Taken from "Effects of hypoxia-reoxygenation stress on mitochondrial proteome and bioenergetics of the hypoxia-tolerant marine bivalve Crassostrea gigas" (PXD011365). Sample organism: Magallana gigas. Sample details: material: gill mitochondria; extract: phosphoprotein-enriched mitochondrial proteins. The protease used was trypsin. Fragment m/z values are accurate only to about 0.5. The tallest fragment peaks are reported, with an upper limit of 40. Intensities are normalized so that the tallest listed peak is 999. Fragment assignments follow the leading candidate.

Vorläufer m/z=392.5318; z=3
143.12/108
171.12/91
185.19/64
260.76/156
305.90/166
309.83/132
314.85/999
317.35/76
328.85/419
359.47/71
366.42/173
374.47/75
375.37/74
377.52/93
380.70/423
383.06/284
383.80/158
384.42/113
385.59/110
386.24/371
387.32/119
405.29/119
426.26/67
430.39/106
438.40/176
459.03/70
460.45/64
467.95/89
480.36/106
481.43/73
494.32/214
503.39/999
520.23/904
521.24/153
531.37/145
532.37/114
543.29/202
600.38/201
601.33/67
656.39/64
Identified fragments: 143.12 [a2], 171.12 [b2], 260.76 [y4^2+], 317.35 [y5^2+], 328.85 [b6^2+], 386.24 [b7^2+], 405.29 [y3], 503.39 [y8^2+], 520.23 [y4], 521.24 [y4 M+1], 543.29 [b5], 656.39 [b6]
Best candidate: GLKDELDEEK
Match probability: 90%
PTMs: none | Share of listed intensity explained: 45% | Observed mass: 1174.574 Da | Order not shown by the fragments: G1-L2, K3-E5, E8-K10